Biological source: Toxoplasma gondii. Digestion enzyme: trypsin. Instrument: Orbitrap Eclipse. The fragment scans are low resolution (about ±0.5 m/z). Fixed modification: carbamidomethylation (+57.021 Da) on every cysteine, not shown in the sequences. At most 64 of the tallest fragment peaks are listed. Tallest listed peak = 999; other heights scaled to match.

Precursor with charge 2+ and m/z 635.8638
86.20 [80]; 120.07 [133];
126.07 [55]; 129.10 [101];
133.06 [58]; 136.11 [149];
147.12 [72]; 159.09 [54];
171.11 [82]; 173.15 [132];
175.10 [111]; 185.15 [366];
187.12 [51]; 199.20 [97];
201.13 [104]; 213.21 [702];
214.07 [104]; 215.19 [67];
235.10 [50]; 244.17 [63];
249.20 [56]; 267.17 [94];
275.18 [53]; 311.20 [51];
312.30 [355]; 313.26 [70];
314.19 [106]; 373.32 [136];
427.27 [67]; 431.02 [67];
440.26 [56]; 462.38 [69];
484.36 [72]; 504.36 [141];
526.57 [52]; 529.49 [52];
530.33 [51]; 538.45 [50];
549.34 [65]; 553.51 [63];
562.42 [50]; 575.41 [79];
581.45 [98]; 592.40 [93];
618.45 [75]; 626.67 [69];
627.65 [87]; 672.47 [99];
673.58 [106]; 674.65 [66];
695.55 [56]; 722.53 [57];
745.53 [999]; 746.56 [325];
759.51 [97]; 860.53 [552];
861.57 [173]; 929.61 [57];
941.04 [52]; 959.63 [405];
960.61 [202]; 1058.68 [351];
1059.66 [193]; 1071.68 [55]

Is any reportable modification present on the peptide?
None.

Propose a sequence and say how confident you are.
- VLVVDPVSGVMR [99%]

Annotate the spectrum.
L/I immonium 86.20 | y1 175.10 | a2 185.15 | b2 213.21 | b3 312.30 | y7^2+ 373.32 | y8^2+ 431.02 | y4 462.38 | y5 549.34 | b7 722.53 | y7 745.53 | y7 13C 746.56 | y8 860.53 | y8 13C 861.57 | y9 959.63 | y9 13C 960.61 | y10 1058.68 | y10 13C 1059.66

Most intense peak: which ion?
The ion y7 accounts for m/z 745.53: the last 7 residues (PVSGVMR), charge 1+.

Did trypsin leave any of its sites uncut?
No site was missed.